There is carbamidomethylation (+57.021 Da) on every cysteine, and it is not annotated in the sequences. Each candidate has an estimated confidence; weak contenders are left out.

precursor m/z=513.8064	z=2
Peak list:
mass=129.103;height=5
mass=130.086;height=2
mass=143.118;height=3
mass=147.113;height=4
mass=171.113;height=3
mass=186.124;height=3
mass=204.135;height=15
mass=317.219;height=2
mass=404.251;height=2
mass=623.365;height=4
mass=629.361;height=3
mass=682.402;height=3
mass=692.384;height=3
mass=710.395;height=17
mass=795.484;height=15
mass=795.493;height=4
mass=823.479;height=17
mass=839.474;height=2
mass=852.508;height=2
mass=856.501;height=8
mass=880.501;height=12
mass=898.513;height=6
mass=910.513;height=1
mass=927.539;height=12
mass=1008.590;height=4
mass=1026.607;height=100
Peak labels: y1-H2O+ at 129.103; y1-NH3+ at 130.086; a2+ at 143.118; y1+ at 147.113; b2+ at 171.113; y2-H2O+ at 186.124; y2+ at 204.135; y3+ at 317.219; y4+ at 404.251; b6+ at 623.365; y6+ at 629.361; a7+ at 682.402; b7-H2O+ at 692.384; b7+ at 710.395; a8+ at 795.484; b8+ at 823.479; y8-NH3+ at 839.474; a9+ at 852.508; y8+ at 856.501; b9+ at 880.501; y9-NH3+ at 910.513; y9+ at 927.539; precursor+ at 1026.607
Top hit: VAARPQSIGK, firm
Elemental formula: C44H79N15O13
Calculated mass: 1025.5982 Da
Intensity explained: 95%
Neutral mass: 1025.598 Da
Order not fixed by the main ion series: A3-R4, P5-Q6

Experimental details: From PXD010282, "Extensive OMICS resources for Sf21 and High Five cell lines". Organisms in this study: Spodoptera frugiperda and Trichoplusia ni. Peptides were produced with trypsin as the protease. The peak lists were processed by MaxQuant, which moves fragments of known charge to their 1+ m/z.